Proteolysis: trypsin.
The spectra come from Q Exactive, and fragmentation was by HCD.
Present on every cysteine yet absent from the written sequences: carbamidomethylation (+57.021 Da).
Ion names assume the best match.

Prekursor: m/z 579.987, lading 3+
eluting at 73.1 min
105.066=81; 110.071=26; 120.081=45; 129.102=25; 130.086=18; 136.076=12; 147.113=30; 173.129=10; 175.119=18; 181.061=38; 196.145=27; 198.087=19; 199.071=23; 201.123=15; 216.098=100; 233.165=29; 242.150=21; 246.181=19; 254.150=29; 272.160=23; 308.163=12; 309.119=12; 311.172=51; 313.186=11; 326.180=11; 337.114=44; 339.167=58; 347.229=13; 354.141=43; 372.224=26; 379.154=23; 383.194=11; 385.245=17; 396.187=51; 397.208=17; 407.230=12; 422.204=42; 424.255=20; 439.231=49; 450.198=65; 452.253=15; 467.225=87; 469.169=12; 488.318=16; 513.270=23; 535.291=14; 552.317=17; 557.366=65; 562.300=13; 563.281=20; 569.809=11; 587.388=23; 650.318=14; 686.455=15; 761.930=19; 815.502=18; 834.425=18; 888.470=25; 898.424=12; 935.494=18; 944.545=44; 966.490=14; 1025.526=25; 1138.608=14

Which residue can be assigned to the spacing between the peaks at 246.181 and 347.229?
The observed gap, 101.048, agrees with the residue mass of threonine (T), 101.048.

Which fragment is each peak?
m/z 147.11: y(1)
m/z 246.18: y(2)
m/z 347.23: y(3)
m/z 557.37: y(5)
m/z 888.47: y(8)
m/z 1025.53: y(9)
m/z 513.27: y(9) 2+
m/z 1138.61: y(10)
m/z 569.81: y(10) 2+
m/z 761.93: y(14) 2+
m/z 216.10: b(2)
m/z 129.10: y(1)-H2O
m/z 130.09: y(1)-NH3
m/z 198.09: b(2)-H2O
m/z 199.07: b(2)-NH3
m/z 254.15: int GTL-H2O
m/z 272.16: int GTL
m/z 354.14: int HSE
m/z 385.25: int GTLI
m/z 467.23: int IHSE
m/z 469.17: int HSED
m/z 110.07: immonium H

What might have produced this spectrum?
SQGTLIIHSEDPLTVK
Certainty: 99%
Alternative assignments: none close

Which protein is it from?
Cordon-bleu protein-like 1 (COBLL1, Q53SF7, Homo sapiens), residues 659 to 674.

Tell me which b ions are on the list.
b2.